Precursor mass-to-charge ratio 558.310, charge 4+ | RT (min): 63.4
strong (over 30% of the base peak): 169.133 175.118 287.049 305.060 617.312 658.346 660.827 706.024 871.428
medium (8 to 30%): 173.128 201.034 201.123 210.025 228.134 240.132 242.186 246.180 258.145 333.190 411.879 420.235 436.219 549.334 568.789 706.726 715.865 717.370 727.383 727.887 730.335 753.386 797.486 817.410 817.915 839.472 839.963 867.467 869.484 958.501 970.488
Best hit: LKQKVEALSPGDRQQIYEK
Confidence: high, 90%
Alternative assignments: none in contention
Molecular formula: C98H164N28O31
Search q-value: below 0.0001
From protein: Presequence protease, mitochondrial (PITRM1, Q5JRX3)
Protein's organism: Homo sapiens
Measured neutral mass: 2229.211 Da
Order not fixed by the main ion series: L1-K2, Q3-V5, E6-A7, G11-Q15, I16-K19
Marked peaks: b2 (242.186); y2-H2O (258.145); y10(3+) (411.879); y9(2+) (568.789); y10(2+) (617.312); y11(2+) (660.827); y12(2+) (717.370); b7 (797.486); y14(2+) (817.410); y14(2+) 13C (817.915); b15(2+) (839.963)

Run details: Species in the dataset: Homo sapiens and Mus musculus. The enzyme used for digestion was trypsin. Acquisition instrument: Q Exactive.